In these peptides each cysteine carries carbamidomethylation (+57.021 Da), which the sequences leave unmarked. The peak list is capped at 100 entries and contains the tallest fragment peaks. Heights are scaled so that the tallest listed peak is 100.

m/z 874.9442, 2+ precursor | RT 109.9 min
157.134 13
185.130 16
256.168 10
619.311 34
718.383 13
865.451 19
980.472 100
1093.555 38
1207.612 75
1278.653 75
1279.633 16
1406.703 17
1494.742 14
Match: ALASQANIDFVEVESR (99%)
Modifications: none; Elemental formula: C75H121N21O27; Monoisotopic mass: 1747.8741 Da; Precursor error: -0.1 ppm; Matched intensity: 93%; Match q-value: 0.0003; Residues the ladder does not order: A1-L2, E12-R16
Assignments:
157.134 a2
185.130 b2
256.168 b3
619.311 y5
718.383 y6
865.451 y7
980.472 y8
1093.555 y9
1207.612 y10
1278.653 y11
1406.703 y12

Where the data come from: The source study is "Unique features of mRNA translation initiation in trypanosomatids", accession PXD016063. Organisms in this study: Leishmania tarentolae and Trypanosoma cruzi strain CL Brener. Proteins precipitated with ammonium acetate in methanol, trypsin digested, analysed by nanoLC-MS/MS on a Q Exactive Plus with EASY-nLC 1000. The sample was digested using trypsin.